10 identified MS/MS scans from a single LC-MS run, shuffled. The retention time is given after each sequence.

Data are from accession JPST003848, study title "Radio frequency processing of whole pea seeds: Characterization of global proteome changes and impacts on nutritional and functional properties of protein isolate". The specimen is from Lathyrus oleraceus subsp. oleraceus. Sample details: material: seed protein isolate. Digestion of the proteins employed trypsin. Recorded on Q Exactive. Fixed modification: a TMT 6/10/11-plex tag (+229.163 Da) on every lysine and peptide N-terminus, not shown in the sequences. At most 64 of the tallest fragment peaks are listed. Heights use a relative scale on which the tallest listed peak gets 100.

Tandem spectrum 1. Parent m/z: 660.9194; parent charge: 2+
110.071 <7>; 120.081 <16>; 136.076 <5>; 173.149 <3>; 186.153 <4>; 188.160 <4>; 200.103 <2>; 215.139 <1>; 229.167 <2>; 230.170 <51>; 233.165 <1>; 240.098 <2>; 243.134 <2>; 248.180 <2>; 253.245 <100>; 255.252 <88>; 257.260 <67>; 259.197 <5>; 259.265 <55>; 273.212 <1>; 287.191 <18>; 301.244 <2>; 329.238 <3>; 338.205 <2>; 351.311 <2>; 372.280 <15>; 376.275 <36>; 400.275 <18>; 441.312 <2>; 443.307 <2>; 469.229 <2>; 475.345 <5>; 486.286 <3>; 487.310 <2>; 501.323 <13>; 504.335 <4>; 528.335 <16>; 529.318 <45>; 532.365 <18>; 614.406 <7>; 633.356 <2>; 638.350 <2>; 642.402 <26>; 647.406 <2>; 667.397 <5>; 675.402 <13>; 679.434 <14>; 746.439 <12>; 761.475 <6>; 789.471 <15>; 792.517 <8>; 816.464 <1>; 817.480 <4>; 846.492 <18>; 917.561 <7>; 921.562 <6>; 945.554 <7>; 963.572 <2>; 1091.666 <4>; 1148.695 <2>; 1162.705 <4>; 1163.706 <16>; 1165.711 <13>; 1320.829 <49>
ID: GLELFGVK
Conf.: 0.99
Peak identities:
376.275,y1
475.345,y2
532.365,y3
679.434,y4
792.517,y5
921.562,y6
287.191,b1
400.275,b2
529.318,b3
642.402,b4
789.471,b5
846.492,b6
945.554,b7
259.197,a1
372.280,a2
501.323,a3
614.406,a4
761.475,a5
917.561,a7
1320.829,p
120.081,F immonium
230.170,intact tag
Probable co-eluting peptide: VAQFAAQLEQYQK (3+), giving y2 504.335, b3 528.335, y3 667.397, b4 675.402, b5 746.439, b6 817.480
tR = 65.8 min

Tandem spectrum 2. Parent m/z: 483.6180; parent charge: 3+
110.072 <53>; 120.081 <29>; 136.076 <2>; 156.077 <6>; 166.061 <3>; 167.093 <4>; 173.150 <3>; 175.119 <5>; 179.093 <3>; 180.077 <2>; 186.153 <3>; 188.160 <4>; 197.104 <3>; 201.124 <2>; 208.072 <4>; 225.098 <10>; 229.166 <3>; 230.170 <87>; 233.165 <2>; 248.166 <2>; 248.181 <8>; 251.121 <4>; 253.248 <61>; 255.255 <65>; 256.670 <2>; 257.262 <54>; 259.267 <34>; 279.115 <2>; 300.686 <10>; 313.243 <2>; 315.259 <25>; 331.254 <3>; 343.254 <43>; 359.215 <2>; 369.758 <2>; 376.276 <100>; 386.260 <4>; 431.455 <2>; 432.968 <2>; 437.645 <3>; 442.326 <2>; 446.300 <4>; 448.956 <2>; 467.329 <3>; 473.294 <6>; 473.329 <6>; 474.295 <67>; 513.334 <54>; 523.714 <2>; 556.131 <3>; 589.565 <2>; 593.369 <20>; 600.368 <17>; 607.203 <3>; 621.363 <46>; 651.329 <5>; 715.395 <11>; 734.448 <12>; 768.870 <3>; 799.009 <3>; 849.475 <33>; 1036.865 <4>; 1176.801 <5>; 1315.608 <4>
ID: IMFLDSHK
Conf.: 0.99
Peak identities:
376.276,y1
513.334,y2
600.368,y3
300.686,y3++
715.395,y4
343.254,b1
474.295,b2
621.363,b3
734.448,b4
849.475,b5
315.259,a1
446.300,a2
593.369,a3
197.104,internal SH-CO
225.098,internal SH
251.121,internal MF-CO
279.115,internal MF
110.072,H immonium
120.081,F immonium
230.170,intact tag
tR = 53.2 min

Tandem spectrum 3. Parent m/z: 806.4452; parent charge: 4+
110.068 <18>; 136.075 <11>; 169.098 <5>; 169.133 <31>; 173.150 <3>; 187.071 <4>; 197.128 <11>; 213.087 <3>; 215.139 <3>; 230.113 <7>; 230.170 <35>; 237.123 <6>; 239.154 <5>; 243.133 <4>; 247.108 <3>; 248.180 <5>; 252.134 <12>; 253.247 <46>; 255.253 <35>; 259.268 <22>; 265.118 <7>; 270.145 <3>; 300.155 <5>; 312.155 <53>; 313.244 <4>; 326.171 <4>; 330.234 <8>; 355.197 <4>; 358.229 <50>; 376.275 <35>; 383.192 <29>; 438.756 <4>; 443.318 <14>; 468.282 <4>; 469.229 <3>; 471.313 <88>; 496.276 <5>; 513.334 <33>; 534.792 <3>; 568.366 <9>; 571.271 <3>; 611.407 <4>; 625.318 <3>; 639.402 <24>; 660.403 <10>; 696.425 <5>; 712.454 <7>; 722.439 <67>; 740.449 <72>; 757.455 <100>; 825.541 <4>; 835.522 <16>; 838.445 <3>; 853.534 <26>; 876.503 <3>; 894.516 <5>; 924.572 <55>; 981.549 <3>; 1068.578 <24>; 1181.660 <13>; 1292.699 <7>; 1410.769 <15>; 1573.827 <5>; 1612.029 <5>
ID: QIPATLAPVDALETYTQISSHPFHK
Conf.: 0.99
Peak identities:
376.275,y1
513.334,y2
660.403,y3
757.455,y4
894.516,y5
981.549,y6
1068.578,y7
534.792,y7++
1181.660,y8
1410.769,y10
1573.827,y11
358.229,b1
471.313,b2
568.366,b3
639.402,b4
740.449,b5
853.534,b6
924.572,b7
722.439,b5-H2O
835.522,b6-H2O
330.234,a1
443.318,a2
611.407,a4
712.454,a5
825.541,a6
169.098,internal PA
169.133,internal PV-CO
187.071,internal DA
197.128,internal PV
215.139,internal TL
230.113,internal TQ
237.123,internal TY-CO
243.133,internal LE
247.108,internal TY-H2O
252.134,internal PAT-H2O
265.118,internal TY
270.145,internal PAT
300.155,internal DAL
312.155,internal PVD
383.192,internal APVD
496.276,internal PVDAL
625.318,internal PVDALE
136.075,Y immonium
230.170,intact tag
tR = 76.0 min

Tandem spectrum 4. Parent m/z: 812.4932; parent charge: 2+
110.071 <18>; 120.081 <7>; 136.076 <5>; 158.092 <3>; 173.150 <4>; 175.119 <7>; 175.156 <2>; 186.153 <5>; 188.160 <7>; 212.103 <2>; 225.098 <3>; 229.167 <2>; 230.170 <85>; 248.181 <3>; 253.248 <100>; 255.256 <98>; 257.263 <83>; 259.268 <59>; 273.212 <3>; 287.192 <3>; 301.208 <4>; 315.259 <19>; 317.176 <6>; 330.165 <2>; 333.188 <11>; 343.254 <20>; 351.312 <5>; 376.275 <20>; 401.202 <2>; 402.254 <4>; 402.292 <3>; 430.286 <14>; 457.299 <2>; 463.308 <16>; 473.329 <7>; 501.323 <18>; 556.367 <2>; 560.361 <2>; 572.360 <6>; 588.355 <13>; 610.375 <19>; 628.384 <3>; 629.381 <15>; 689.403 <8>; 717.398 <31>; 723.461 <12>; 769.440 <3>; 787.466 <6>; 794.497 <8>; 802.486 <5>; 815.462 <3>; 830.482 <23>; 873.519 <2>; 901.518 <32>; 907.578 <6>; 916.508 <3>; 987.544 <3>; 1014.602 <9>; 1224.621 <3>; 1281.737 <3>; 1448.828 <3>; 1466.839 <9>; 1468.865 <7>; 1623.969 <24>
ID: LSASELAIFSK
Conf.: 0.99
Peak identities:
376.275,y1
463.308,y2
610.375,y3
723.461,y4
794.497,y5
907.578,y6
343.254,b1
430.286,b2
501.323,b3
588.355,b4
717.398,b5
830.482,b6
901.518,b7
1014.602,b8
315.259,a1
402.292,a2
473.329,a3
560.361,a4
689.403,a5
802.486,a6
873.519,a7
1623.969,p
330.165,internal SEL
401.202,internal ASEL
120.081,F immonium
230.170,intact tag
tR = 71.3 min

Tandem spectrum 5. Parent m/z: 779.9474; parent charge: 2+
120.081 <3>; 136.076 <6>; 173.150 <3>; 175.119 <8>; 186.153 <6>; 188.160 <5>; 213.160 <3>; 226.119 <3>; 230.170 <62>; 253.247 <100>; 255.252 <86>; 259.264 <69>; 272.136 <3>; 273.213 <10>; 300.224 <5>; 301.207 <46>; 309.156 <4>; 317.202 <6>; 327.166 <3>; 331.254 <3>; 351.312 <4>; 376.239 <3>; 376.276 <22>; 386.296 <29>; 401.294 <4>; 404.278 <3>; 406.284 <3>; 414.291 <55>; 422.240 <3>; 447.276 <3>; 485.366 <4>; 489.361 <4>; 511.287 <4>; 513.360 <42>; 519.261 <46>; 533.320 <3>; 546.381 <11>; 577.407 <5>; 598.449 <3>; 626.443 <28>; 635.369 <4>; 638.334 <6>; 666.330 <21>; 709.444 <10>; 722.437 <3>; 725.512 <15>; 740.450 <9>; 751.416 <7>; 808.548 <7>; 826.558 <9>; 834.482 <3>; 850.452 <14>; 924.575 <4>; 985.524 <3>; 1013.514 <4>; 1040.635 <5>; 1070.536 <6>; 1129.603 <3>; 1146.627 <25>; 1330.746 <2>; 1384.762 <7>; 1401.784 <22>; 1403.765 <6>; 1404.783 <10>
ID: SSDFLAYGIK
Conf.: 0.99
Peak identities:
376.276,y1
489.361,y2
546.381,y3
709.444,y4
1040.635,y7
317.202,b1
519.261,b3
666.330,b4
850.452,b6
1013.514,b7
1070.536,b8
376.239,a2
638.334,a4
985.524,a7
120.081,F immonium
136.076,Y immonium
230.170,intact tag
tR = 60.9 min

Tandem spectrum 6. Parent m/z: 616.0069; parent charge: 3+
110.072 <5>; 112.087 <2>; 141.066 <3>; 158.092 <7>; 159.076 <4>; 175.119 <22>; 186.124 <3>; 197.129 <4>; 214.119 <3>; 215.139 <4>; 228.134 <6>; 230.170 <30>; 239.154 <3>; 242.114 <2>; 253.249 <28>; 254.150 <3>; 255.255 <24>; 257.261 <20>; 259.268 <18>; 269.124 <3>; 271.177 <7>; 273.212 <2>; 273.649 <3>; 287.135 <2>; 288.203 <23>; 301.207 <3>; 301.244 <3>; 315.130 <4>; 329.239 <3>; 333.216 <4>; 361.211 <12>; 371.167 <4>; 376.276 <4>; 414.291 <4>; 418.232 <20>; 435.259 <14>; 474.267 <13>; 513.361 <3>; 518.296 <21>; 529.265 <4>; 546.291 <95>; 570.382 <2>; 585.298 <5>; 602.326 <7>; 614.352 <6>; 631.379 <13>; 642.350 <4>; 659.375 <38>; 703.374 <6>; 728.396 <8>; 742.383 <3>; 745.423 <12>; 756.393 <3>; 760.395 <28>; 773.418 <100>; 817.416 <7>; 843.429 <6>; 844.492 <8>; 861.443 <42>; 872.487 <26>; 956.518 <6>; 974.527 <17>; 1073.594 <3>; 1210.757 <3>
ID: MGQLNVLTGTQGEIR
Conf.: 0.99
Peak identities:
175.119,y1
288.203,y2
474.267,y4
602.326,y5
703.374,y6
760.395,y7
861.443,y8
974.527,y9
1073.594,y10
361.211,b1
418.232,b2
546.291,b3
659.375,b4
773.418,b5
872.487,b6
158.092,y1-NH3
271.177,y2-NH3
585.298,y5-NH3
742.383,y7-H2O
843.429,y8-H2O
956.518,y9-H2O
529.265,b3-NH3
642.350,b4-NH3
756.393,b5-NH3
333.216,a1
518.296,a3
631.379,a4
745.423,a5
844.492,a6
141.066,internal TG-H2O
159.076,internal TG
186.124,internal NV-CO
197.129,internal LT-H2O
214.119,internal NV
215.139,internal LT
228.134,internal LN
269.124,internal GTQ-H2O
287.135,internal GTQ
315.130,internal QGE
112.087,R-NH3 immonium
230.170,intact tag
tR = 58.5 min

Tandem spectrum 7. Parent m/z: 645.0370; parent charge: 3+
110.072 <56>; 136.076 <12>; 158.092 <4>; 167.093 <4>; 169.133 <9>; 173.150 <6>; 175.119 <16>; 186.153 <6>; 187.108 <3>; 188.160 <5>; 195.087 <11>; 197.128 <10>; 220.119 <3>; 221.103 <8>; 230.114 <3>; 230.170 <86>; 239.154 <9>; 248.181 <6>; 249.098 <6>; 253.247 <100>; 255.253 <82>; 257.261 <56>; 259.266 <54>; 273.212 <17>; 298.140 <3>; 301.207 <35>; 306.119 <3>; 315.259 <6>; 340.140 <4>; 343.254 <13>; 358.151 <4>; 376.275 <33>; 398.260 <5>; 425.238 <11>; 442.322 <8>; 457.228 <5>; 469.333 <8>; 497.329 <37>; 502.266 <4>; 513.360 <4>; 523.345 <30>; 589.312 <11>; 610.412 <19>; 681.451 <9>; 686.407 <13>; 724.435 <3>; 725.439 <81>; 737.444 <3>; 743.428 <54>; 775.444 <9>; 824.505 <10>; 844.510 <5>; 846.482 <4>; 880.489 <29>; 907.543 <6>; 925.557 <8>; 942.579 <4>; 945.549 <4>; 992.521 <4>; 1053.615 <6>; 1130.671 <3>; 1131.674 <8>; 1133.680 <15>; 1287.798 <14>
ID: APVIDVTQHGYFK
Conf.: 0.99
Peak identities:
376.275,y1
523.345,y2
686.407,y3
743.428,y4
880.489,y5
301.207,b1
398.260,b2
497.329,b3
610.412,b4
725.439,b5
824.505,b6
925.557,b7
1053.615,b8
907.543,b7-H2O
273.212,a1
469.333,a3
167.093,internal HG-CO
169.133,internal PV-CO
195.087,internal HG
197.128,internal PV
230.114,internal TQ
358.151,internal HGY
425.238,internal PVID
110.072,H immonium
136.076,Y immonium
230.170,intact tag
tR = 54.4 min

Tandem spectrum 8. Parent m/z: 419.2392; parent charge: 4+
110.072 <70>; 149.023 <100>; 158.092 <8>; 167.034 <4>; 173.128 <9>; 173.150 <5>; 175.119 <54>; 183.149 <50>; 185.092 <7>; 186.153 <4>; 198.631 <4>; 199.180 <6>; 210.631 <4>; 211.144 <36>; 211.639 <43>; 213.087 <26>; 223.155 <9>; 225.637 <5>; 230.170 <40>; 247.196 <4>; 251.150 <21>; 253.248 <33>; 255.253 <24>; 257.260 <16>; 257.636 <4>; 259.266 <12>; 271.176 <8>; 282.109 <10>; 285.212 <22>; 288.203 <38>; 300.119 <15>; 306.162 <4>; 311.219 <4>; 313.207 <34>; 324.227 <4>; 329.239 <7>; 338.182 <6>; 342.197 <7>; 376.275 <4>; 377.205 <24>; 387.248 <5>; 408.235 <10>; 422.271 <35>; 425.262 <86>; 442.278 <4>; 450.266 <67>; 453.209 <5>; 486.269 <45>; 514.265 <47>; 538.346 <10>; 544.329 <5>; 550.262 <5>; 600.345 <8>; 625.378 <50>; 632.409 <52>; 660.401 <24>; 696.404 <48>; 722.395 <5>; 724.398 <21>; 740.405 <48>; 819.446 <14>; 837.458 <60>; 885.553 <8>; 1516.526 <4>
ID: M[+15.9949]HPLLPDSLHLR
Conf.: 0.99
Peak identities:
175.119,y1
288.203,y2
425.262,y3
538.346,y4
625.378,y5
740.405,y6
837.458,y7
377.205,b1
514.265,b2
257.636,b2++
306.162,b3++
724.398,b4
158.092,y1-NH3
271.176,y2-NH3
408.235,y3-NH3
722.395,y6-H2O
819.446,y7-H2O
450.266,b2-CH4SO
660.401,b4-CH4SO
486.269,a2
696.404,a4
183.149,internal PL-CO
185.092,internal PD-CO
211.144,internal PL
213.087,internal PD
223.155,internal LH-CO
251.150,internal LH
282.109,internal PDS-H2O
300.119,internal PDS
324.227,internal PLL
338.182,internal SLH
453.209,internal DSLH
550.262,internal PDSLH
110.072,H immonium
230.170,intact tag
tR = 43.8 min

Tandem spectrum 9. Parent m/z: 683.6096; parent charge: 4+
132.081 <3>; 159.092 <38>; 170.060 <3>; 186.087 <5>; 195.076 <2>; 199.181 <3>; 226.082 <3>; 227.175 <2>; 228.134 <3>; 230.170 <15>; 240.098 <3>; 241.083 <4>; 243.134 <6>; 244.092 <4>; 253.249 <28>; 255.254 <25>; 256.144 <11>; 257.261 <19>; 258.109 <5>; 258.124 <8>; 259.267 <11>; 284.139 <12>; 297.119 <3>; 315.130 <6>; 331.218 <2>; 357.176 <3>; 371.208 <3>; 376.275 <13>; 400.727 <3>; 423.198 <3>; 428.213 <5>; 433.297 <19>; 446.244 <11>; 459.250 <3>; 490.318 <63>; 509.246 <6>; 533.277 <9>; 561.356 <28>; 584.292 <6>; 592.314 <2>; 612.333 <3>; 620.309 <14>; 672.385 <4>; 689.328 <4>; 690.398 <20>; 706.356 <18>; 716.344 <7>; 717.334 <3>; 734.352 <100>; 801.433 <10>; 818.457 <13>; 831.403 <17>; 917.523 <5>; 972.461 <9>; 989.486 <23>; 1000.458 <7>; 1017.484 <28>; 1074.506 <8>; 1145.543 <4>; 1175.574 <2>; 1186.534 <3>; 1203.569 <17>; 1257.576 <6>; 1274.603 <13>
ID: TDSSNPWWALLENAVQEAGGK
Conf.: 0.99
Peak identities:
376.275,y1
433.297,y2
490.318,y3
561.356,y4
690.398,y5
818.457,y6
917.523,y7
331.218,b1
446.244,b2
533.277,b3
620.309,b4
734.352,b5
831.403,b6
1017.484,b7
1203.569,b8
1274.603,b9
672.385,y5-H2O
801.433,y6-NH3
400.727,y6-H2O++
716.344,b5-H2O
1000.458,b7-NH3
1186.534,b8-NH3
1257.576,b9-NH3
592.314,a4
706.356,a5
989.486,a7
1175.574,a8
186.087,internal NA
199.181,internal LL-CO
226.082,internal EN-H2O
227.175,internal LL
228.134,internal VQ
240.098,internal QE-H2O
243.134,internal LE
244.092,internal EN
256.144,internal PW-CO
258.109,internal QE
258.124,internal WA
284.139,internal PW
297.119,internal ENA-H2O
315.130,internal ENA
357.176,internal LEN
371.208,internal WAL
428.213,internal LENA
159.092,W immonium
230.170,intact tag
tR = 99.6 min

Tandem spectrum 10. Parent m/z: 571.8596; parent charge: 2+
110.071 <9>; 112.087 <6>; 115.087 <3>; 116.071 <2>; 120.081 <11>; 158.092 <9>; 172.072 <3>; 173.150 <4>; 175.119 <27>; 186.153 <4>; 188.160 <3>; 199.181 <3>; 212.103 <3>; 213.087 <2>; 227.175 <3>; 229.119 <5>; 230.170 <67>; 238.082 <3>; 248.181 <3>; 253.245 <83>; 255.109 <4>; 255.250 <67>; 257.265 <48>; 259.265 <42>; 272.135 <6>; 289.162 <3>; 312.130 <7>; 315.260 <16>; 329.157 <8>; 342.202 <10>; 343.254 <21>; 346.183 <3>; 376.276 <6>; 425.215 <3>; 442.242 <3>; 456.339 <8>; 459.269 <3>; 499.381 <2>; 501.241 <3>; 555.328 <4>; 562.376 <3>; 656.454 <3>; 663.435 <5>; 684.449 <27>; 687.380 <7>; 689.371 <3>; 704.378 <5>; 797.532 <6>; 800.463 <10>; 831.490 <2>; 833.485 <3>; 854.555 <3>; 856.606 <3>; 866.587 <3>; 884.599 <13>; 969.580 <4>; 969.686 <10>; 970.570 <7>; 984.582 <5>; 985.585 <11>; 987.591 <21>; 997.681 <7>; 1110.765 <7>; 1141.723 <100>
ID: IIDLIGNR
Conf.: 0.99
Peak identities:
175.119,y1
289.162,y2
346.183,y3
459.269,y4
687.380,y6
800.463,y7
343.254,b1
456.339,b2
684.449,b4
797.532,b5
854.555,b6
158.092,y1-NH3
272.135,y2-NH3
329.157,y3-NH3
442.242,y4-NH3
555.328,y5-NH3
315.260,a1
656.454,a4
342.202,internal IDL
112.087,R-NH3 immonium
230.170,intact tag
tR = 60.9 min